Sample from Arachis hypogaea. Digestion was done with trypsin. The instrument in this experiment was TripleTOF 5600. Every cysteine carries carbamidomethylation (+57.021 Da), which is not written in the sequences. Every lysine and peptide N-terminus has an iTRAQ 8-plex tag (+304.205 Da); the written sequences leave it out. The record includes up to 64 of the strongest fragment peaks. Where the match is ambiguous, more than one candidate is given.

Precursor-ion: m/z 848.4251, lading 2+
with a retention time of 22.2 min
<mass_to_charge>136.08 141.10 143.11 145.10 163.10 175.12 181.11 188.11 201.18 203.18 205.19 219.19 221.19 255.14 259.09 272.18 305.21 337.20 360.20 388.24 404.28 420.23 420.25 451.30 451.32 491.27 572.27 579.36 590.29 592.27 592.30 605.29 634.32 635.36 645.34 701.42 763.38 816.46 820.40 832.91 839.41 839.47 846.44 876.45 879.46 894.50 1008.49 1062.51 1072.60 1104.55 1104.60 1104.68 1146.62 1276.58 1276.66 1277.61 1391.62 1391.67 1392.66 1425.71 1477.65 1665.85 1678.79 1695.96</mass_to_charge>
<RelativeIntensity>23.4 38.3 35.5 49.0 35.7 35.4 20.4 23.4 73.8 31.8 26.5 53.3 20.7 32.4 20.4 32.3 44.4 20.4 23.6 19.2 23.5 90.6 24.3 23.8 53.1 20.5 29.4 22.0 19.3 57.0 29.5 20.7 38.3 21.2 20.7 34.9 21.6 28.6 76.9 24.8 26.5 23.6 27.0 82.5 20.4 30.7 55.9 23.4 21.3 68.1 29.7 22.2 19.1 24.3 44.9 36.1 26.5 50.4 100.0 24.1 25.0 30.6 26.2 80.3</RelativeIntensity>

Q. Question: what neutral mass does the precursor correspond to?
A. 1694.836 Da, the result of (m/z minus 1.00728) times 2.

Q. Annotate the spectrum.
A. 175.12 (y1+ +R), 272.18 (y2+ +P), 634.32 (y5+ +FSQ), 763.38 (y6+ +E), 876.45 (y7+ +L), 1104.55 (y9+ +LD), 1276.58 (y11+ +GD), 420.23 (b1+ +D), 592.30 (b3+ +GD), 820.40 (b5+ +LD), 1062.51 (b7+ +LE), 255.14 (y2-NH3+), 839.41 (p-H2O++), 305.21 (tag ion)

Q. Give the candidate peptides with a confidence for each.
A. DGDLDLEFSQPR (prob. 99%)

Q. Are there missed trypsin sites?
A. No missed sites.

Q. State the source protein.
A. TFIIS N-terminal domain-containing protein (Ahy_B05g077086, A0A444Z4C8), residues 425 to 436 (shared; other genes: 3).

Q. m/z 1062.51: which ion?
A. m/z 1062.51 is labelled b7+, which refers to the first 7 residues (DGDLDLE), charge 1+.

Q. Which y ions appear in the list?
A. y1, y2, y5, y6, y7, y9 and y11.